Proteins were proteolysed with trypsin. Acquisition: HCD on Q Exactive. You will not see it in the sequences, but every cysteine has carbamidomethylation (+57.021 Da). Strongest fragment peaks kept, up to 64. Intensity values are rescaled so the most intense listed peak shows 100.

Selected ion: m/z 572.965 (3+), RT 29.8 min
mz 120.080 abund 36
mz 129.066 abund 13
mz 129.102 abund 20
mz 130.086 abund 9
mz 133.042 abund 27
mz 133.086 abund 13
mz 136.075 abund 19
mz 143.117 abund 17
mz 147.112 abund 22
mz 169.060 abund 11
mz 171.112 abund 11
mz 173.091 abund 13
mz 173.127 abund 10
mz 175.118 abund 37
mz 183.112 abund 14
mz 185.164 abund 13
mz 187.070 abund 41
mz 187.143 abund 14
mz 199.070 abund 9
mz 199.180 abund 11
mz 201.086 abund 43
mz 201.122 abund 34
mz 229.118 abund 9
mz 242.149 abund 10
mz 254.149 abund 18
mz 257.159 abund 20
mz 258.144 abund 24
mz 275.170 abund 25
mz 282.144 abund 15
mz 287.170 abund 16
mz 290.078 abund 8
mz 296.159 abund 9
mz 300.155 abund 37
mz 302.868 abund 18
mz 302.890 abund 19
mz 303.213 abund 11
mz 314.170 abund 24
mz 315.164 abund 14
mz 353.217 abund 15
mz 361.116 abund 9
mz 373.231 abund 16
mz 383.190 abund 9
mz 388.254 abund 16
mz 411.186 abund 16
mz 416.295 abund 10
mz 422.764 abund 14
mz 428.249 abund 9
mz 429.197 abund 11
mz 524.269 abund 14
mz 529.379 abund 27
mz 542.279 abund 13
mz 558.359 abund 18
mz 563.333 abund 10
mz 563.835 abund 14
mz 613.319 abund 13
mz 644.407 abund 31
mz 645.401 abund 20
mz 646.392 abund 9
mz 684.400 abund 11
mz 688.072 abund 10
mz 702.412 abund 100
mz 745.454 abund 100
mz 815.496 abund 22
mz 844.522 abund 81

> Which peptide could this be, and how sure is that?
EVAELAECIGSGLIQK - near certain

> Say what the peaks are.
* 147.11 = y1 +K
* 275.17 = y2 +Q
* 388.25 = y3 +I
* 558.36 = y5 +GL
* 702.41 = y7 +GS
* 815.50 = y8 +I
* 229.12 = b2 +EV
* 300.16 = b3 +A
* 429.20 = b4 +E
* 542.28 = b5 +L
* 613.32 = b6 +A
* 129.10 = y1-H2O
* 130.09 = y1-NH3
* 257.16 = y2-H2O
* 258.14 = y2-NH3
* 684.40 = y7-H2O
* 282.14 = b3-H2O
* 411.19 = b4-H2O
* 524.27 = b5-H2O
* 201.12 = a2
* 296.16 = int AEL-H2O
* 314.17 = int AEL
* 315.16 = int IGSG
* 361.12 = int AEC
* 133.04 = imm C(cam)

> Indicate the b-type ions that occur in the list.
b2, b3, b4, b5 and b6.